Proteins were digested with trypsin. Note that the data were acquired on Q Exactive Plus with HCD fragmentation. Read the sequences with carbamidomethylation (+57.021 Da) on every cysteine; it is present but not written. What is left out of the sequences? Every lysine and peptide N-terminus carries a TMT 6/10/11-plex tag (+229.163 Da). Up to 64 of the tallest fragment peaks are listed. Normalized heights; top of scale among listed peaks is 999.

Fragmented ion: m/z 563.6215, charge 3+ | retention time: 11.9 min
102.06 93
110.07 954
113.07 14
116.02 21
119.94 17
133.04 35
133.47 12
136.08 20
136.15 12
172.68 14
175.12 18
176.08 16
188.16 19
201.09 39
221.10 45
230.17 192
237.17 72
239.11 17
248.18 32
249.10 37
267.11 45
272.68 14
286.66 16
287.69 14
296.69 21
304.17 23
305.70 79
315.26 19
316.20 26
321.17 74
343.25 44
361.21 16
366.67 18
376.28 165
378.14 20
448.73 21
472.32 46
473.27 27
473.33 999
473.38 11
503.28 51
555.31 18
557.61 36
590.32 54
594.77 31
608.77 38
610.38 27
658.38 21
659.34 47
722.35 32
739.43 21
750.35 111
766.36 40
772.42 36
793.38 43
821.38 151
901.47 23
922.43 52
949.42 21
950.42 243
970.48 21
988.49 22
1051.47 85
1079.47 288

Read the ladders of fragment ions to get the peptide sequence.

The precursor appears at m/z 563.6215 with charge 3+; its neutral mass is 1687.843 Da.

y series | from C-terminus | start H2O + H+ (19.018):
y1 376.28: +357.26 = K(+229.16)
y2 473.33: +97.05 = P
y3 610.38: +137.05 = H
y4 739.43: +129.05 = E
MH+ minus the last y ion: 949.42 = residues left unassigned

Take a proton (1.007) as the start and read the b series from the N-terminus:
b1 343.25: +342.24 = L/I with the terminal +229.16
b2 503.28: +160.03 = C(+57.02)
b3 590.32: +87.04 = S
b4 750.35: +160.03 = C(+57.02)
b5 821.38: +71.03 = A
b6 950.42: +129.04 = E
b7 1079.47: +129.05 = E
Remaining mass between the last b ion and MH+ - H2O: 591.37 = residues left unassigned

LCSCAEEHPK is the matched peptide, and its calculated mass is 1687.843 Da. The steps do not tell L from I, so the letters chosen there are not shown by the ladders.

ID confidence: 99%
Explained peaks: {"y1": 376.28, "y2": 473.33, "y2^2": 237.17, "y3": 610.38, "y3^2": 305.70, "y4": 739.43, "b1": 343.25, "b2": 503.28, "b3": 590.32, "b4": 750.35, "b5": 821.38, "b6": 950.42, "b7": 1079.47, "b8^2": 608.77, "y4-18^2": 361.21, "a1": 315.26, "a4": 722.35, "a5": 793.38, "a6": 922.43, "a7": 1051.47, "prec-18^3": 557.61, "internal AE": 201.09, "internal EH-28": 239.11, "internal EH-18": 249.10, "internal EH": 267.11, "immonium E": 102.06, "immonium H": 110.07, "immonium C(cam)": 133.04, "whole tag": 230.17}